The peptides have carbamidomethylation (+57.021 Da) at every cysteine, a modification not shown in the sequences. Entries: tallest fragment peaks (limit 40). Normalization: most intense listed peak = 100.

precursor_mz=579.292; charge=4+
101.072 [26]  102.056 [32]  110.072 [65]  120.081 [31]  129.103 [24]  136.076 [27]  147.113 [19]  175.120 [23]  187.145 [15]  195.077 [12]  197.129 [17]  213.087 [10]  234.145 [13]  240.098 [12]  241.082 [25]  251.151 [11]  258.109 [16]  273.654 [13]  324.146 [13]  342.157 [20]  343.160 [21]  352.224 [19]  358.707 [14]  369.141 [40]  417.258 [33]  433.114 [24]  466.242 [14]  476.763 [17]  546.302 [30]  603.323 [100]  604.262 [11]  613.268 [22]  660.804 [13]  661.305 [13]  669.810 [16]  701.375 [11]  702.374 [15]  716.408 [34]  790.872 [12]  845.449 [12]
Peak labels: y_1 +R (175.120) | y_2 +K(gg) (417.258) | y_3 +E (546.302) | y_3(2+) (273.654) | y_4 +G (603.323) | y_5 +L (716.408) | y_5(2+) (358.707) | y_6 +E (845.449) | b_2 +QE (258.109) | b_2-18 (240.098) | b_2-17 (241.082) | b_3-17 (369.141) | b_10-18(2+) (613.268) | b_11-18(2+) (669.810) | b_13-18(2+) (790.872) | a_1 (101.072) | IDN internal (343.160) | imm. E (102.056) | imm. H (110.072) | imm. Y (136.076)
What it could be:
* QEQIDNQYHSLLELGEK(gg)R [fairly high]
Mods: a diglycine remnant of ubiquitin on K17 | Molecular formula: C98H156N30O35 | Theoretical neutral mass: 2313.1349 Da | Backbone bonds with an ion: 7 of 17 | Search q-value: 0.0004 | Source protein: Isoform 3 of Spectrin alpha chain, non-erythrocytic 1 (SPTAN1, Q13813-3) | Species: Homo sapiens | Measured neutral mass: 2313.139 Da | Stretches of unproven order: Q1-E2, Q3-L12

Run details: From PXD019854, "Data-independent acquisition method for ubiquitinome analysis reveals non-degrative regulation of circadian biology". Origin (species): Homo sapiens. Sample details: strain: U2OS; material: cells; treatment: MG132 (proteasome inhibitor); dose: 10 µM; time: 4 h; medium: DMEM with 10% fetal bovine serum; extract: diGly (K-ε-GG) antibody enrichment; fraction: pool P2. Proteolytic enzyme: trypsin. Instrument: Q Exactive, HCD.